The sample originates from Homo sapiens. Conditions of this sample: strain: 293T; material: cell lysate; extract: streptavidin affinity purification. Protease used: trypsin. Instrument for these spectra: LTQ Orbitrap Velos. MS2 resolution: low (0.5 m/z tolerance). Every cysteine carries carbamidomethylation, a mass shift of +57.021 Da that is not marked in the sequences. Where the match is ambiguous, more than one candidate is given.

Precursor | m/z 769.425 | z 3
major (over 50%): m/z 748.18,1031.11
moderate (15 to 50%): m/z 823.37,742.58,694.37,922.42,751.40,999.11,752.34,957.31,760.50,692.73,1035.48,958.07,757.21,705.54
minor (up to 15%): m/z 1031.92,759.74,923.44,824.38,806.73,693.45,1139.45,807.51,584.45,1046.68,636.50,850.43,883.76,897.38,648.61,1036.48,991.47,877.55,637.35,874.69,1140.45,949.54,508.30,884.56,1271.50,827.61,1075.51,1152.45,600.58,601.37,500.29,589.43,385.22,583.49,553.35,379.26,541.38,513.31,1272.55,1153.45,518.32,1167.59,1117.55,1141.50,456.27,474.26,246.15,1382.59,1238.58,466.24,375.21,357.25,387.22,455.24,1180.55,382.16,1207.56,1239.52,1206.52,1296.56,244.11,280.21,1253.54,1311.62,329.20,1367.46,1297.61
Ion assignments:
ion	m/z
y17 2+	1031.11
y7	823.37
b12 2+	742.58
y6	694.37
y8	922.42
y16 2+	957.31
b11 2+	692.73
y9	1035.48
y12 2+	705.54
y8 isotope	923.44
y7 isotope	824.38
b13 2+	806.73
b9	1139.45
y10 2+	584.45
b10 2+	636.50
y15 2+	883.76
b7	897.38
y11 2+	648.61
y9 isotope	1036.48
b9 isotope	1140.45
y4	508.30
b10	1271.50
y3	379.26
b10 isotope	1272.55
y9 2+	518.32
y10	1167.59
b2	246.15
Interpretation: IK(+4)M(ox)FNQDIEK(+4)LVEGEEVVR(+6) (confidence 0.99)
Elemental formula: C94[13C]6H158[2H]8N26O33S | Matched intensity: 50% | Bond coverage: 12 of 18 | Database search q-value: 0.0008 | Protein: Interferon-induced GTP-binding protein Mx2 (MX2, P20592) | Residues: 426-444 | Precursor neutral mass: 2305.253 Da | Residues the ladder does not order: I1-K2, N5-D7, G14-E15, V17-R19